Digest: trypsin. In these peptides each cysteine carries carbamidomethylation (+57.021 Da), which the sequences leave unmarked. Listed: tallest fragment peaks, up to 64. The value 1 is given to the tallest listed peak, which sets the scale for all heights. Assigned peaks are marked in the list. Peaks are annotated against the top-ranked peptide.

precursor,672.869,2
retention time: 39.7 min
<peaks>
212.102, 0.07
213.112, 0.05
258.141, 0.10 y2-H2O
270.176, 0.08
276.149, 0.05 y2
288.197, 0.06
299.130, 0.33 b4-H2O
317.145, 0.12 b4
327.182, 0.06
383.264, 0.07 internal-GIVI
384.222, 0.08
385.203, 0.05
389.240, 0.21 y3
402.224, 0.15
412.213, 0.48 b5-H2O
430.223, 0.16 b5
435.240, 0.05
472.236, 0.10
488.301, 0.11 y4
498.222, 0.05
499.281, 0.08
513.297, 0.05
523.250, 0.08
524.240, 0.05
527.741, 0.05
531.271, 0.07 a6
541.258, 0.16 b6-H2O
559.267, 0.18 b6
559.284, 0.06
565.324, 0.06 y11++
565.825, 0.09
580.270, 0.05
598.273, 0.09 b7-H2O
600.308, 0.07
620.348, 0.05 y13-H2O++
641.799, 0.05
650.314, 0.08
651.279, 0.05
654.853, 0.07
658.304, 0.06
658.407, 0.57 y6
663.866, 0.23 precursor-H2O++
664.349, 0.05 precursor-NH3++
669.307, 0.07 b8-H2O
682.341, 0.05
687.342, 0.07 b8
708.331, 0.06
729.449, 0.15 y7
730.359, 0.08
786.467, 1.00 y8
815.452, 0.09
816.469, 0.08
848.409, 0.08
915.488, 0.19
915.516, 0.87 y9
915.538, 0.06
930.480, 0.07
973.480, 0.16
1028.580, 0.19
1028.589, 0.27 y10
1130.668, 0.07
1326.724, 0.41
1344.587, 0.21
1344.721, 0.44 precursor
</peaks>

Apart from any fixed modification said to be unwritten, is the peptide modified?
The answer is no.

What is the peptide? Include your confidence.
{"SGATLEGAGIVIEK": "confident, 99%"}

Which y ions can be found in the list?
y2, y3, y4, y6, y7, y8, y9, y10 and y11.

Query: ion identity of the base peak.
The signal at m/z 786.467 corresponds to y8, namely the last 8 residues (GAGIVIEK), charge 1+.